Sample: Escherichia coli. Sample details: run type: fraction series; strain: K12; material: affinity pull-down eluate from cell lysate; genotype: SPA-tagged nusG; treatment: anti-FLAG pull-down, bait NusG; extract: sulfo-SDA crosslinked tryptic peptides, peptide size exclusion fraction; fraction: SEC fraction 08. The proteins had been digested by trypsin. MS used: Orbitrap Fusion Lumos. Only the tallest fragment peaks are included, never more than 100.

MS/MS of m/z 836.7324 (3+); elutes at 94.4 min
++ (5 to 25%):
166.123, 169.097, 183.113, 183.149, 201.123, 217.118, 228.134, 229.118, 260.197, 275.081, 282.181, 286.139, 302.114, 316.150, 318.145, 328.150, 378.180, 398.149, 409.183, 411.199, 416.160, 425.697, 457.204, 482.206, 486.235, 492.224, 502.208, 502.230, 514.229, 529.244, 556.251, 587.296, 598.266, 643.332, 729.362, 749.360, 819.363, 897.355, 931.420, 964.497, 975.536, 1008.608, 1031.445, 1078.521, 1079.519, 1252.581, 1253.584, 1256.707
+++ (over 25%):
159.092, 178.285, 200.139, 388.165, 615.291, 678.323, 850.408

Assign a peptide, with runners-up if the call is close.
1. NLC(cam)NIPC(cam)SALLSSDITASVNC(cam)AK, 99%

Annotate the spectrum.
a2	200.139
y2-NH3	201.123
b2	228.134
int(SDI)	316.150
y3	378.180
b3	388.165
int(PC(cam)SA)	416.160
y4	492.224
b4	502.208
int(PC(cam)SAL)	529.244
a5	587.296
b5-NH3	598.266
b5	615.291
y6	678.323
y7	749.360
y8	850.408
y10	1078.521
y12	1252.581
y12 isotope	1253.584

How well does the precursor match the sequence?
Calculated m/z 836.7346 implies an error of -2.6 ppm.

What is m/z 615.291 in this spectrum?
m/z 615.291 is assigned as b5, that is, the first 5 residues (NLCNI), charge 1+.